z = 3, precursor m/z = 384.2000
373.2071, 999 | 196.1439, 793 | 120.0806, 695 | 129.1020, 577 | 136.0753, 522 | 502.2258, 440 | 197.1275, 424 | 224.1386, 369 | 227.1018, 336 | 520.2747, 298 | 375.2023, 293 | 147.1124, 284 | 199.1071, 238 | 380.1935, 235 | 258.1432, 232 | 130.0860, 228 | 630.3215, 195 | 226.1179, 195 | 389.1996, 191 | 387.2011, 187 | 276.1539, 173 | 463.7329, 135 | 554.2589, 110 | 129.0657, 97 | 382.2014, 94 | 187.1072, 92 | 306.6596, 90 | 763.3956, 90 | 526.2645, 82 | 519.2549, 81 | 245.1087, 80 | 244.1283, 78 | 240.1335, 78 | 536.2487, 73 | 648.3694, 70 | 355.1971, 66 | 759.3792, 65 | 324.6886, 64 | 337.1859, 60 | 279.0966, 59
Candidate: [Gln->pyro-Glu]-QIYDKFPEK (confidence 90%)
Elemental formula: C55H79N11O16
Precursor mass error: +6.5 ppm
Backbone bonds with an ion: 7 of 8
Observed mass: 1149.578 Da
Assignments: 120.0806 (imm F), 129.1020 (y1-H2O), 130.0860 (y1-NH3), 136.0753 (imm Y), 147.1124 (y1), 187.1072 (y3^2+), 197.1275 (a2), 199.1071 (int(PE-CO)), 227.1018 (int(PE)), 244.1283 (int(DK)), 258.1432 (y2-H2O), 276.1539 (y2), 279.0966 (int(YD)), 324.6886 (y5^2+), 355.1971 (y3-H2O), 373.2071 (y3), 382.2014 (y6^2+), 463.7329 (y7^2+), 520.2747 (y4), 554.2589 (int(YDKF)), 648.3694 (y5), 763.3956 (y6)

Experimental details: Taxonomy: Homo sapiens. Digestion was done with trypsin. MS2 fragmentation method: HCD.